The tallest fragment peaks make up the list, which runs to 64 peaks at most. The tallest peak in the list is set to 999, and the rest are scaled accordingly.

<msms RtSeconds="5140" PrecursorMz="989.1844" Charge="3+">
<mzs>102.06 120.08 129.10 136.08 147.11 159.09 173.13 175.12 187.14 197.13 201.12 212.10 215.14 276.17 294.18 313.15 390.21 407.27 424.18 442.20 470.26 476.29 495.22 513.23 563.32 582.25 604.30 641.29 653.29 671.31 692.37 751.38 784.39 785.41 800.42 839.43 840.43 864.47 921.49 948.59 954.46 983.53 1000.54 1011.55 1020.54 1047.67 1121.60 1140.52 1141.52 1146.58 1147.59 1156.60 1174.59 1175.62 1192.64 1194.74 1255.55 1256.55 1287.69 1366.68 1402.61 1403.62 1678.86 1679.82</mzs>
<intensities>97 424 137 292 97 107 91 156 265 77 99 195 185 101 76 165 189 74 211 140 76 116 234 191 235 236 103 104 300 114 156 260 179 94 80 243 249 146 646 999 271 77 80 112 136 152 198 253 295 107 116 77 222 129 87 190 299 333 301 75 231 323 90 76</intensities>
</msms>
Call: LPN[Deamidated]GLTIATEYIPNTSSATVGIFVDAGSR
Chance of being right: 0.75
Measured neutral mass: 2964.531 Da
Marked peaks: y9 at 921.49, Imm-F at 120.08, b12 at 1287.69, Imm-Y at 136.08, y7 at 751.38, b11 at 1174.59, y11 at 1121.60, y4 at 390.21, PNT internal at 313.15, y1 at 175.12, y8 at 864.47, y10 at 1020.54, y12-NH3 at 1175.62, b10 at 1011.55, y6 at 604.30, Imm-E at 102.06, y17 at 1678.86, y12 at 1192.64, b11-H2O at 1156.60, y14 at 1366.68

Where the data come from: The sample analysed here came from Saccharomyces cerevisiae. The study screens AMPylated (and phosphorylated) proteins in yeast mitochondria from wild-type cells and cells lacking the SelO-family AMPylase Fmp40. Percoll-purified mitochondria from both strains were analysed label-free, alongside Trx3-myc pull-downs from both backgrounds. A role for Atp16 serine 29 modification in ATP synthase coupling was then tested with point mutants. The sample: material: mitochondria; genotype: fmp40 deletion; method: Orbitrap Exploris 480, DDA positive mode. The proteins had been digested by trypsin. Peptides were fragmented with HCD.